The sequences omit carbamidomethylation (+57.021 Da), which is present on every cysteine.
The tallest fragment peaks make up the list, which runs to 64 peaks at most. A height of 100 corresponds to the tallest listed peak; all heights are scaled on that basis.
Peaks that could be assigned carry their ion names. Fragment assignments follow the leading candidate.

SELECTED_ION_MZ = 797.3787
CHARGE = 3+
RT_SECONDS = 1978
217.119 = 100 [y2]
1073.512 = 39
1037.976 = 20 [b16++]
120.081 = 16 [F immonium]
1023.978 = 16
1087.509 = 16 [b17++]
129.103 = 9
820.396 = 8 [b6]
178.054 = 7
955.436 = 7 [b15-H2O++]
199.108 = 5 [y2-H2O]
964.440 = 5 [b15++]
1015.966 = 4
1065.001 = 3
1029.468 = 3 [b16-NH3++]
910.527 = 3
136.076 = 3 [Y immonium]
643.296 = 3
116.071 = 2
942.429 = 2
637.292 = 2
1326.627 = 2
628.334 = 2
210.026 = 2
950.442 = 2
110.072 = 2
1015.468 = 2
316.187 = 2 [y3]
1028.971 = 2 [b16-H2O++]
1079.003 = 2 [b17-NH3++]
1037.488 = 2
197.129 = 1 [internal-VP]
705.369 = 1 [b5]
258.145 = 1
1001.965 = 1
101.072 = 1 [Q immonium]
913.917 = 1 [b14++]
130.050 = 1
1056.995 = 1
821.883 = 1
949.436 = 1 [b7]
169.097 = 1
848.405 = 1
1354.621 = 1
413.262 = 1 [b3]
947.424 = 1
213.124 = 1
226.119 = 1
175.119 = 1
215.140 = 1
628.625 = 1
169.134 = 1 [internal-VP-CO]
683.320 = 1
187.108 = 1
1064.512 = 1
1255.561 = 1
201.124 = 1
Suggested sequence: KQRYEDEMNQYRQGTFVPT - 0.90
Modified residues: none; Molecular formula: C103H156N30O34S; Calculated mass: 2389.1121 Da; Precursor mass error: +0.9 ppm; Cleavages seen: 8 of 18; Protein: High mobility group protein (A0A1I8IJA4); Species: Macrostomum lignano; Order taken from the database: K1-R3, Y4-E5, M8-G14, P18-T19

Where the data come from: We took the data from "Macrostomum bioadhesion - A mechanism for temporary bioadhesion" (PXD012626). Organism(s): Macrostomum lignano. Sample conditions: strain: DV1; material: tail tissue; extract: deglycosylated. The enzyme used for digestion was Lys-N. Fragmentation by HCD; spectra measured on Q Exactive.